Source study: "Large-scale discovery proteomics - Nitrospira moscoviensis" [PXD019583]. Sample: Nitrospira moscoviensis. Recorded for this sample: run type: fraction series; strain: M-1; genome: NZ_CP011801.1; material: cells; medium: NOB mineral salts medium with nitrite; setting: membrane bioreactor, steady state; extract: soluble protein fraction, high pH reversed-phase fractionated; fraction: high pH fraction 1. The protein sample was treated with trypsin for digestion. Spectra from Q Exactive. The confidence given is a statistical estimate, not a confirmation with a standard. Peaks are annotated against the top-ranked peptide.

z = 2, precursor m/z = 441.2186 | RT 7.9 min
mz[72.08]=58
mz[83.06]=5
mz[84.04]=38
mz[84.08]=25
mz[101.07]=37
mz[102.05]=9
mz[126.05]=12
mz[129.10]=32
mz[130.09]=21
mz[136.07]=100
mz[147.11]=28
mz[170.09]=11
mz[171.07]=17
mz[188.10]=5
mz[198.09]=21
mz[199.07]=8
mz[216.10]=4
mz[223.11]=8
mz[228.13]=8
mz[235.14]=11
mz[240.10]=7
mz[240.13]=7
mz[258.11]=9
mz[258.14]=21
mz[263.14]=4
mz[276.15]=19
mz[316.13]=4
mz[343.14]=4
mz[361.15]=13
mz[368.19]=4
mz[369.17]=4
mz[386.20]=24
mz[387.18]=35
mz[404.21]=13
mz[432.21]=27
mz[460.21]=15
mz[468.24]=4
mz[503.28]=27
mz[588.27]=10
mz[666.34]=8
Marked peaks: 147.11 -> y1 +K, 276.15 -> y2 +E, 404.21 -> y3 +Q, 503.28 -> y4 +V, 666.34 -> y5 +Y, 216.10 -> b2 +QS, 129.10 -> y1-H2O, 130.09 -> y1-NH3, 258.14 -> y2-H2O, 386.20 -> y3-H2O, 387.18 -> y3-NH3, 198.09 -> b2-H2O, 199.07 -> b2-NH3, 361.15 -> b3-H2O, 460.21 -> b4-H2O, 588.27 -> b5-H2O, 101.07 -> a1, 188.10 -> a2, 432.21 -> prec-H2O²⁺, 228.13 -> int(VQ), 235.14 -> int(YV-CO), 240.10 -> int(QE-H2O), 258.11 -> int(QE), 263.14 -> int(YV), 72.08 -> imm. V, 84.04 -> imm. E-H2O, 84.08 -> imm. K-NH3, 102.05 -> imm. E, 136.07 -> imm. Y
Sequence: QSYVQEK (confidence 99%)
Modifications: none; Molecular formula: C38H60N10O14; Theoretical neutral mass: 880.4290 Da; Share of listed intensity explained: 89%; Cleavages seen: 5 of 6